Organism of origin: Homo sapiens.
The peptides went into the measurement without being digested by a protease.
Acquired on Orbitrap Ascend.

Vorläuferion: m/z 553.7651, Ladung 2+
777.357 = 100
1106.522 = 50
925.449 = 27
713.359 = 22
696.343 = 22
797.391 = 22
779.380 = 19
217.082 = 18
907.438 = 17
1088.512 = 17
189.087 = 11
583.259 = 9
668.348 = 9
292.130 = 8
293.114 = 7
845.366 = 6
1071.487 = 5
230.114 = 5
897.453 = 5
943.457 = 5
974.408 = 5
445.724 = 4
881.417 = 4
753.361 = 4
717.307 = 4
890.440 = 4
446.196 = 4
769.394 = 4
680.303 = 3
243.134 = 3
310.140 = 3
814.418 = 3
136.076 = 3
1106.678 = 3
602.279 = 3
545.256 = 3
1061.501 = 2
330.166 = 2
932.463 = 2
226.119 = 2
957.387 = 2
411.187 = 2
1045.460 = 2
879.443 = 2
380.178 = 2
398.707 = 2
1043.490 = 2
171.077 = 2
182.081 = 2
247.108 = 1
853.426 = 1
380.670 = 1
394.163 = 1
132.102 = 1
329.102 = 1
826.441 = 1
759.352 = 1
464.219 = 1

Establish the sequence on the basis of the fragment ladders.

Precursor (2+) at m/z 553.7651: neutral mass 1105.516 Da.

y series, C-terminal residue first, counted from water plus a proton (19.018):
y1 182.081: +163.063 = Y
y2 310.140: +128.059 = Q
y3 411.187: +101.047 = T
y? 932.463: +521.276 = a stretch of undetermined residues
Taking the last y ion from MH+ leaves 174.06 = perhaps A + C, or S + S (order unknown)

b ladder, read from the N-terminal end, beginning with a proton (1.007):
b? 446.196: +445.189 = a stretch of undetermined residues
b? 583.259: +137.063 = H
b? 696.343: +113.084 = L/I
b? 797.391: +101.048 = T
b? 925.449: +128.058 = Q
MH+ minus water minus the last b ion: 163.06 = Y

From b 446.196, y 932.463 and the neutral mass: 271.13 = perhaps D + R (order unknown)

Together the steps give [174.06 Da][271.13 Da]HLTQY, with each open stretch written as its mass. Read L as L or I.

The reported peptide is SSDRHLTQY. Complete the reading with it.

SS weighs 174.064, for the gap of 174.06.
DR weighs 271.128, for the gap of 271.13.
Total: 1105.515 Da calculated, 1105.516 Da from the precursor.

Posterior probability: 0.99
Peak assignments: 136.076 = immonium Y, 182.081 = y1, 292.130 = b5++, 293.114 = y2-NH3, 310.140 = y2, 394.163 = y3-NH3, 411.187 = y3, 446.196 = b4, 545.256 = parent-NH3++, 583.259 = b5, 668.348 = a6, 696.343 = b6, 769.394 = a7, 779.380 = b7-H2O, 797.391 = b7, 897.453 = a8, 907.438 = b8-H2O, 925.449 = b8, 932.463 = y7, 1106.522 = parent
Likely also present: KEESGADQEL/2 at m/z 553.25, with 132.102 = y1, 602.279 = b6, 717.307 = b7, 845.366 = b8, 974.408 = b9